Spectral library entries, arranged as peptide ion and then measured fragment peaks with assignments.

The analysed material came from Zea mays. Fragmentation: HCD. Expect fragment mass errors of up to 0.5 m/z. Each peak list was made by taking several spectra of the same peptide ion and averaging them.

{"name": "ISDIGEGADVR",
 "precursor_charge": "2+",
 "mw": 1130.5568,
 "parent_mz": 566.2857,
 "peakList": {"129.52": 10, "136.03": 8, "147.12": 5, "157.16": [6, "y1-H2O"], "173.17": [19, "a2"], "175.16": [30, "y1"], "183.19": [5, "b2-H2O"], "187.13": 5, "199.24": 5, "201.20": [30, "b2"], "217.18": 9, "229.19": 5, "274.25": [75, "y2"], "275.23": 8, "279.18": 8, "288.26": [18, "a3"], "298.21": [24, "b3-H2O"], "312.27": 5, "316.27": [38, "b3"], "317.27": 5, "372.31": [8, "y3-NH3"], "373.26": 6, "374.16": 6, "401.30": [11, "a4"], "500.35": [7, "y5-NH3"], "517.39": [27, "y5"], "631.39": 8, "646.43": [14, "y6"], "671.52": 6, "672.47": [7, "b7"], "686.44": [5, "y7-NH3"], "703.45": [100, "y7"], "704.51": [26, "y7 13C"], "787.50": 6, "816.54": [31, "y8"], "817.51": [8, "y8 13C"], "931.58": [34, "y9"], "932.57": [9, "y9 13C"], "1018.58": [33, "y10"], "1019.54": [11, "y10 13C"]}}
How sure: 99%